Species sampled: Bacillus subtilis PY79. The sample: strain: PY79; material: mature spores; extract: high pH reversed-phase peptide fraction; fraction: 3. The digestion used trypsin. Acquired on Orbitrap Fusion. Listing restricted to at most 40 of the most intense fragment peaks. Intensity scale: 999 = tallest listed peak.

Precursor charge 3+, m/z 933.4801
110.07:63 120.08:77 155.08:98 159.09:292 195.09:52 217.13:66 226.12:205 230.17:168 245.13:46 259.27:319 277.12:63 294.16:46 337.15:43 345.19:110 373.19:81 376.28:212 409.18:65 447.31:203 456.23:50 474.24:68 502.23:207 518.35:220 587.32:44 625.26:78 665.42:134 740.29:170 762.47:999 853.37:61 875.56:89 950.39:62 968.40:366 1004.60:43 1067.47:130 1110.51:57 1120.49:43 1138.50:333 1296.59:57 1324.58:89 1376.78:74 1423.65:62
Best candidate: HGVDTNDIDVAWVPGAFEIPFAAK[+229.1629] (very likely)
Modified residues: a TMT 6/10/11-plex tag on K24 | Monoisotopic mass: 2797.4278 Da | Error: -3.3 ppm | Bond coverage: 11 of 23 | Taxon: Bacillus subtilis | Stretches of unproven order: H1-G2, T5-V13, P14-F17
Labelled peaks:
376.28  y1
447.31  y2
518.35  y3
665.42  y4
762.47  y5
875.56  y6
1004.60  y7
1376.78  y11
195.09  b2
294.16  b3
409.18  b4
950.39  b9-17
1120.49  b11-17
155.08  internal PG
217.13  internal PF-28
226.12  internal PGA
245.13  internal PF
277.12  internal FE
373.19  internal PGAF
502.23  internal PGAFE
110.07  H immonium
120.08  F immonium
159.09  W immonium
230.17  tag ion